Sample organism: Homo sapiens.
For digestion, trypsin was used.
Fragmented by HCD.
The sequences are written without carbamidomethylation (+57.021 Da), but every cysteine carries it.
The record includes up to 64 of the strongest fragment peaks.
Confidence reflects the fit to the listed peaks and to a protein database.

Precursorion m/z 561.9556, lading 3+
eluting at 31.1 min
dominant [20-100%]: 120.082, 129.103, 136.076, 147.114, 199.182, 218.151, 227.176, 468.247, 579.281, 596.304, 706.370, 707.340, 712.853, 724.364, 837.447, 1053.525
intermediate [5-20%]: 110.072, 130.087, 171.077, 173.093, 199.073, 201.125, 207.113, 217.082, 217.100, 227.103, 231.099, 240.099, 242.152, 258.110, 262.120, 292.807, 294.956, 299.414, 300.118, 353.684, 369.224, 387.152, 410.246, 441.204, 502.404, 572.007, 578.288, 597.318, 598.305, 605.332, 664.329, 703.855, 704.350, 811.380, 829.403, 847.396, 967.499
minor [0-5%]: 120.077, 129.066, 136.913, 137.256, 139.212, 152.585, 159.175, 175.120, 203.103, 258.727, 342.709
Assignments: 129.103 y1-18; 130.087 y1-17; 136.076 immonium Y; 147.114 y1; 199.073 internal-ES-18; 199.182 a2; 201.125 y2-17; 203.103 internal-TE-28; 217.082 internal-ES; 218.151 y2; 227.176 b2; 231.099 internal-TE; 242.152 internal-LQ; 353.684 y6-18^2; 468.247 y4; 579.281 y5-17; 596.304 y5; 707.340 y6-17; 724.364 y6; 829.403 b8-18; 837.447 y7; 1053.525 y9
Interpretation: LISSTESELQQSYAK
ID confidence: very strong, 99%
Monoisotopic mass: 1682.8363 Da; Intensity explained: 60%; Protein match: Zinc finger ZZ-type and EF-hand domain-containing protein 1 (ZZEF1, O43149); Observed mass: 1682.845 Da